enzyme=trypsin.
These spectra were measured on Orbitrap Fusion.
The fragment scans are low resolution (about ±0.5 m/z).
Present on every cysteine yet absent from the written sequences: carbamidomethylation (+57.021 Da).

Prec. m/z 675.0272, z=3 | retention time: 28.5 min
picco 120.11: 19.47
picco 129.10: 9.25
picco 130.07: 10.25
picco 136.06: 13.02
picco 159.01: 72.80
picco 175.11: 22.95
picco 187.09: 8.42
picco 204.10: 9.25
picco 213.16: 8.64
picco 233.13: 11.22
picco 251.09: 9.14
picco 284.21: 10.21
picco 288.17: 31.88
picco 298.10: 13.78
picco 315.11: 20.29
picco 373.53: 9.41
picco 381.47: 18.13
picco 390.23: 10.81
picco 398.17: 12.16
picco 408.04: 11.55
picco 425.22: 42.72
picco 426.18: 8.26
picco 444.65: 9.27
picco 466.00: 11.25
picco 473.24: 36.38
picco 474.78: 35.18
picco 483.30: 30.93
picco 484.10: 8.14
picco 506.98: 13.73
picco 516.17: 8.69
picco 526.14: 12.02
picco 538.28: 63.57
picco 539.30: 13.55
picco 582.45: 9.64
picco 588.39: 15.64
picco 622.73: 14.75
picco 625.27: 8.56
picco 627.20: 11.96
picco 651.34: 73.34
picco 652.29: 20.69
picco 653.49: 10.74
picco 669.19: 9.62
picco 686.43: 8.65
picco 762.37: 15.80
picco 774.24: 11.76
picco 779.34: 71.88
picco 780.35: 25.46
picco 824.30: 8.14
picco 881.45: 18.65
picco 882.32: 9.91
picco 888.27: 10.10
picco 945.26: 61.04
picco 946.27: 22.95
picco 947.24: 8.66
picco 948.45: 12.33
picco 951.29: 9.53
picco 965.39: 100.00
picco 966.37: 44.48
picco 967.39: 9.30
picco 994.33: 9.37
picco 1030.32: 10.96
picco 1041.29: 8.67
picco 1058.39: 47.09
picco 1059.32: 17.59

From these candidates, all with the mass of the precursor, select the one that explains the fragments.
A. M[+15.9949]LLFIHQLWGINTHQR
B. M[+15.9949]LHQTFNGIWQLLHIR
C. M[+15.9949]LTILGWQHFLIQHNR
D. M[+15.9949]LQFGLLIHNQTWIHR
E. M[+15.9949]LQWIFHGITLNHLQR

Option B. Per candidate, the matched b and y ions number 4 for A, 23 for B, 9 for C, 4 for D and 8 for E.

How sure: near certain, 98%
Identified fragments: 175.11 (y1) | 288.17 (y2) | 425.22 (y3) | 213.16 (y3 2+) | 538.28 (y4) | 651.34 (y5) | 779.34 (y6) | 390.23 (y6 2+) | 965.39 (y7) | 483.30 (y7 2+) | 625.27 (y10 2+) | 398.17 (b3) | 526.14 (b4) | 627.20 (b5) | 774.24 (b6) | 888.27 (b7) | 444.65 (b7 2+) | 945.26 (b8) | 473.24 (b8 2+) | 1058.39 (b9) | 622.73 (b10 2+) | 762.37 (y6-NH3) | 948.45 (y7-NH3) | 233.13 (a2) | 669.19 (prec-H2O 3+) | 159.01 (immonium W) | 426.18 (y3 iso1) | 539.30 (y4 iso1) | 652.29 (y5 iso1) | 780.35 (y6 iso1) | 946.27 (b8 iso1) | 966.37 (y7 iso1) | 1059.32 (b9 iso1)